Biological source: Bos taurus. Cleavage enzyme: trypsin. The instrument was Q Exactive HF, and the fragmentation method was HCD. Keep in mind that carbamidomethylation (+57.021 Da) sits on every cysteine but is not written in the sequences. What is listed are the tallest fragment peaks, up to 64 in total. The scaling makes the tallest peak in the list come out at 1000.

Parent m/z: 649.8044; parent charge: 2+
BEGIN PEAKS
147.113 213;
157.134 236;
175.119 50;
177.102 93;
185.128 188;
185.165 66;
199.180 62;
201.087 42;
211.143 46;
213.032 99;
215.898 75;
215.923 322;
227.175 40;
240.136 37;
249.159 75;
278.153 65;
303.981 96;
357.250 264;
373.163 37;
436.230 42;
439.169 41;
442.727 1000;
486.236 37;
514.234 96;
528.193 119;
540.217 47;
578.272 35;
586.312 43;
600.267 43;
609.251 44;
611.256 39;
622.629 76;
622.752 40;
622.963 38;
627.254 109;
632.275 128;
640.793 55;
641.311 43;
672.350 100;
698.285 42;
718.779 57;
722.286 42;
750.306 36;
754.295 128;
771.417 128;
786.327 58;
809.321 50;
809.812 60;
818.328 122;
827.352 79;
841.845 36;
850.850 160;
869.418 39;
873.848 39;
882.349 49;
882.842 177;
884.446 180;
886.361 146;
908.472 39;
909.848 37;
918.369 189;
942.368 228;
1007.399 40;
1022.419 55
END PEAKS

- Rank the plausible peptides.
  (+42.01)-TSCHVAEDPIK
Assignment confidence: 0.99

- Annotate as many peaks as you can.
  147.113 is y1, 357.250 is y3, 672.350 is y6, 771.417 is y7, 908.472 is y8, 578.272 is y10^2, 528.193 is b4, 627.254 is b5, 698.285 is b6, 942.368 is b8, 609.251 is b5-18, 809.321 is b7-18, 640.793 is precursor-18^2

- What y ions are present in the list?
  y1, y3, y6, y7, y8 and y10.

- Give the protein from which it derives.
  Aspartoacylase (ASPA, P46446), residues 2 to 12.

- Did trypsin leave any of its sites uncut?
  There are none.

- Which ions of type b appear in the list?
  b4, b5, b6 and b8.